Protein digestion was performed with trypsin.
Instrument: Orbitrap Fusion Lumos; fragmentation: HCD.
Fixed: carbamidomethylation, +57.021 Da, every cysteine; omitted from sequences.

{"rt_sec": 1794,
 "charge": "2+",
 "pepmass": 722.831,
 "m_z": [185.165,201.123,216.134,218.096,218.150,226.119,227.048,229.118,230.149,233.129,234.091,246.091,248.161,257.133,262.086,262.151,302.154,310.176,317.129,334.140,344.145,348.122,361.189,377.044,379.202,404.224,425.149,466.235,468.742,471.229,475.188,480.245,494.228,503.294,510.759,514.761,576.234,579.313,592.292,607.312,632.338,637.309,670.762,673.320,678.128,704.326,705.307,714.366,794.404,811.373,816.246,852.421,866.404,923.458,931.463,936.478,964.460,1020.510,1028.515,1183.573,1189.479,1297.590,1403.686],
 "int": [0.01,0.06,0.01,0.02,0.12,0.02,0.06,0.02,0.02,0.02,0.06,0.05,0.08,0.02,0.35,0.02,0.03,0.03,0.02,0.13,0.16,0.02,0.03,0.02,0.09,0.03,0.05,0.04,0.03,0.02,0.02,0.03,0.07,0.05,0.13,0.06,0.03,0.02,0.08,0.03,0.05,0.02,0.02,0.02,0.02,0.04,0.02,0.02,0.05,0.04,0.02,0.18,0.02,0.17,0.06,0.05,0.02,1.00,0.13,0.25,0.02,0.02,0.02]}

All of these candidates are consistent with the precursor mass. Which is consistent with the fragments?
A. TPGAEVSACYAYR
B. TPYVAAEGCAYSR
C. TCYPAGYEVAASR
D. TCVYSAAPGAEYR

C

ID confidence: 99%
Fragment annotation: y10 = 1020.510; b2 = 262.086; y11 = 1183.573; y8 = 852.421; y9 = 923.458; y10++ = 510.759; y11++ = 592.292; int EV-CO = 201.123; a2 = 234.091; b3 = 425.149; y6 = 632.338; y5 = 503.294; y4 = 404.224; y2 = 262.151; int EV = 229.118; int PAG = 226.119